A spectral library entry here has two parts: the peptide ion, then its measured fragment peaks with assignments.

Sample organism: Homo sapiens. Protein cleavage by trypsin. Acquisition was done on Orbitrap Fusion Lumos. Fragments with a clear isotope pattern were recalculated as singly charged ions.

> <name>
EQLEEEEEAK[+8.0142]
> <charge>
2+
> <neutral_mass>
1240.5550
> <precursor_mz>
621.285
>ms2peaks
[129.066,10] | [148.038,11] | [155.127,7] y1 | [157.097,14] | [212.103,6] | [214.119,9] |
[226.164,10] y2 | [240.098,40] b2-H2O | [241.082,8] b2-NH3 | [243.134,12] int. LE | [258.109,21] b2 | [259.092,6] int. EE |
[297.156,7] | [315.167,7] | [325.187,10] | [353.182,27] b3-H2O | [355.207,5] y3 | [398.213,19] |
[484.250,10] y4 | [497.281,18] | [517.226,6] | [613.292,27] y5 | [626.324,32] | [724.325,8] y6-H2O |
[725.393,26] | [742.336,60] y6 | [840.419,36] | [853.368,23] y7-H2O | [871.378,82] y7 | [927.452,75] |
[984.462,100] y8 | [1028.499,19] | [1067.511,19] | [1085.520,35] | [1095.493,6] y9-NH3 | [1106.525,6] |
[1124.532,34] | [1142.542,95] | [1205.589,7] | [1223.600,26]
$$$$
Estimated confidence: 0.99